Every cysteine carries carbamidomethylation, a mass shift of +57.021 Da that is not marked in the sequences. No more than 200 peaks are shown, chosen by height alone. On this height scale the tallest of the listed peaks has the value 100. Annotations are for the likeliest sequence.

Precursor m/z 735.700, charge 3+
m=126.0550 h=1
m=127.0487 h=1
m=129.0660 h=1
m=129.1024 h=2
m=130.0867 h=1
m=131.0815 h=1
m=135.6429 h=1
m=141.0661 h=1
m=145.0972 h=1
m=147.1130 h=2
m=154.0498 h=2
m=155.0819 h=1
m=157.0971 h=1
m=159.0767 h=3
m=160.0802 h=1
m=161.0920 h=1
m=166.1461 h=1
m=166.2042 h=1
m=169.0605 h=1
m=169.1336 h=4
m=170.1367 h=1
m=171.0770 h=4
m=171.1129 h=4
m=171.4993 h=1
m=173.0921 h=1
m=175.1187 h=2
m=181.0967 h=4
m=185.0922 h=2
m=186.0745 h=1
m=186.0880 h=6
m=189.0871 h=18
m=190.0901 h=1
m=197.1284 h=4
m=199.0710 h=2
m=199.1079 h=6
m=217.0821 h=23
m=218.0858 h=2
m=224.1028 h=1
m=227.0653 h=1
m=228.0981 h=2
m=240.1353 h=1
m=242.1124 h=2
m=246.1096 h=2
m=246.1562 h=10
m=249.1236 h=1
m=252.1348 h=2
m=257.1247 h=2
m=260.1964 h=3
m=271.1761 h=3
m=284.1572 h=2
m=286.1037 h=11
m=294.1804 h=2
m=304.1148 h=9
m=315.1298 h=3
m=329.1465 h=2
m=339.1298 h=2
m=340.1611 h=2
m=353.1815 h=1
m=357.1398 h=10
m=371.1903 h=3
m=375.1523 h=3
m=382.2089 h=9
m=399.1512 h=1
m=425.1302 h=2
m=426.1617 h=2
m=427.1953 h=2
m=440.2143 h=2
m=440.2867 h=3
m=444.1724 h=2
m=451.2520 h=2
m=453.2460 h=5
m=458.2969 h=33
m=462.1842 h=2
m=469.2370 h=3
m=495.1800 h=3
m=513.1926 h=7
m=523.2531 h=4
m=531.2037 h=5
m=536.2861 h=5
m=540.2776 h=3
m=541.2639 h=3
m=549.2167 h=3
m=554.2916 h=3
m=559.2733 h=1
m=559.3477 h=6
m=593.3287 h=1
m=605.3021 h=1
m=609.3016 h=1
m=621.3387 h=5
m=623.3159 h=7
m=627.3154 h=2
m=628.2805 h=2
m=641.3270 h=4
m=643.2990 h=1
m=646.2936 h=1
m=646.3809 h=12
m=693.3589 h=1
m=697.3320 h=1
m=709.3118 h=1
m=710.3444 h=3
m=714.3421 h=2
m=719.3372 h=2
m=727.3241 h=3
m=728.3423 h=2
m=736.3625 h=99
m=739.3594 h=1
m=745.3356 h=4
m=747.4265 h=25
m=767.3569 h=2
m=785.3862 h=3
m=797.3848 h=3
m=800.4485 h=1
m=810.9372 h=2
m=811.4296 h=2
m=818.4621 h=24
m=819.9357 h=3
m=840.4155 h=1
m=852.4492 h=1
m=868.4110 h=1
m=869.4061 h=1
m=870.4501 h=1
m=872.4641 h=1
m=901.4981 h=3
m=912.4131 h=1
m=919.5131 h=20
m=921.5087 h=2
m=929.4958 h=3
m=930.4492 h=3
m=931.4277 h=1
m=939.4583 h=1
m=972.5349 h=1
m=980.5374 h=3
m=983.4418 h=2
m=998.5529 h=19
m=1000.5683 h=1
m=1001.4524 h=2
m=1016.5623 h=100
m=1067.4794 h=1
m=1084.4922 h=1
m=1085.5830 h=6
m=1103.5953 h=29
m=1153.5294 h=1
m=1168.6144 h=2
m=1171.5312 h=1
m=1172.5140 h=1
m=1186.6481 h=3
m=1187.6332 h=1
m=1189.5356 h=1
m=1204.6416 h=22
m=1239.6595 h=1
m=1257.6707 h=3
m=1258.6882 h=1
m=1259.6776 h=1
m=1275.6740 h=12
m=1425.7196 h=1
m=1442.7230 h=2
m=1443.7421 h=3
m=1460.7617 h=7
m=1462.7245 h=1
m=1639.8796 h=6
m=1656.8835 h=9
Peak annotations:
y10+: 1016.56
y4+: 458.30
y11+: 1103.60
y7+: 747.43
y8+: 818.46
b2+: 217.08
y12+: 1204.64
y9+: 919.51
y10-H2O+: 998.55
a2+: 189.09
y6+: 646.38
y13+: 1275.67
b3-H2O+: 286.10
b4-H2O+: 357.14
b3+: 304.11
y17+: 1656.88
internal-PVGQ: 382.21
y15+: 1460.76
y5+: 559.35
internal-PT: 199.11
y11-H2O+: 1085.58
internal-GQ: 186.09
internal-PVGQA: 453.25
b6-H2O+: 531.20
internal-PV-CO: 169.13
internal-PV: 197.13
b8+: 745.34
internal-PT-CO: 171.11
internal-PT-H2O: 181.10
y9-H2O+: 901.50
y13-H2O+: 1257.67
y4-H2O+: 440.29
y17-H2O++: 819.94
b8-H2O+: 727.32
internal-SSPV: 371.19
internal-SA: 159.08
internal-PVGQAT: 554.29
b4+: 375.15
b6+: 549.22
y2+: 260.20
y15-NH3+: 1443.74
y1+: 147.11
b5+: 462.18
b11+: 1001.45
b5-H2O+: 444.17
internal-GQA: 257.12
b11-H2O+: 983.44
y9-H2O++: 451.25
b2-H2O+: 199.07
internal-SAS-H2O: 228.10
y1-H2O+: 129.10
b2+ isotope: 218.09
internal-SP: 185.09
internal-SAS: 246.11
b13-H2O+: 1171.53
y8-H2O+: 800.45
internal-VG: 157.10
b12-H2O+: 1084.49
internal-AT: 173.09
internal-PTATST: 559.27
b13-NH3+: 1172.51
y18++: 872.46
b10-H2O+: 912.41
internal-AT-H2O: 155.08
internal-SA-CO: 131.08
b13+: 1189.54
a2+ isotope: 190.09
internal-AT-CO: 145.10
internal-SA isotope: 160.08
internal-PV-CO isotope: 170.14
y1-NH3+: 130.09
internal-SA-H2O: 141.07
Peptide matches:
- SESASSPVGQATSPTATSTPTIK	confident, 99%
Modifications: none; Chemical formula: C91H153N25O38; Calculated monoisotopic mass: 2204.0808 Da; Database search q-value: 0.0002; Protein's organism: Trichoplusia ni

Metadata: Species in the dataset: Spodoptera frugiperda and Trichoplusia ni. Sample conditions: strain: High Five; material: cells; extract: tryptic peptides, high pH reversed-phase prefractionated; method: MaxQuant Andromeda peak list, HCD FTMS. Proteins were cut into peptides with trypsin. Fragment m/z values are singly charged equivalents where a charge could be assigned, and as recorded otherwise.